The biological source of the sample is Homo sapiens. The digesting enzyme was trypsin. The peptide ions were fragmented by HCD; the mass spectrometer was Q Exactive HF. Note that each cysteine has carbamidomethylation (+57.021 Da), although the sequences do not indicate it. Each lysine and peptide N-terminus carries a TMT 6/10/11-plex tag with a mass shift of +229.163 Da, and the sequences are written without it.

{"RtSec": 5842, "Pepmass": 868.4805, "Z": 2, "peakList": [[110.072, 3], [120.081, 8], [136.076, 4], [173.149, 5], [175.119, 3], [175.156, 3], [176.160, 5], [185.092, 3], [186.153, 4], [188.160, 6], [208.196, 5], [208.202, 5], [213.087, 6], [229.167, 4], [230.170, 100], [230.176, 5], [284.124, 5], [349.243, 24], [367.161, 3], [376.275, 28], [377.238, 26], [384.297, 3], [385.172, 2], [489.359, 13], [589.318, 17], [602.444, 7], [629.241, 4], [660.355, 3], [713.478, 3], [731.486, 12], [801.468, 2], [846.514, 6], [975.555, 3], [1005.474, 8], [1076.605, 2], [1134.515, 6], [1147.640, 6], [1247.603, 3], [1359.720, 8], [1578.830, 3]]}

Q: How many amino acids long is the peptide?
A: A total of 11 residues.

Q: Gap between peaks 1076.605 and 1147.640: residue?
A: Gap 71.035: alanine (A), residue mass 71.037.

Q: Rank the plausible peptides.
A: FPDATEDELLK
How sure: 99%

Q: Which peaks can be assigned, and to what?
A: whole tag at 230.170; y1 at 376.275; b1 at 377.238; a1 at 349.243; b3 at 589.318; y2 at 489.359; y4 at 731.486; y10 at 1359.720; b7 at 1005.474; immonium F at 120.081; y3 at 602.444; y8 at 1147.640; int PD at 213.087; b8 at 1134.515; y5 at 846.514; int PDA at 284.124; int PDATED at 629.241; y6 at 975.555; b4 at 660.355; b9 at 1247.603; int PD-CO at 185.092; y4-H2O at 713.478; int PDAT at 385.172; y7 at 1076.605

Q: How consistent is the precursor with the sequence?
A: Theoretical m/z 868.4796; mass error +1.1 ppm.

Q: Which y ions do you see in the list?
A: y1, y2, y3, y4, y5, y6, y7, y8 and y10.

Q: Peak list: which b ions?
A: b1, b3, b4, b7, b8 and b9.

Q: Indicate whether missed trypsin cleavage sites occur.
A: None were missed.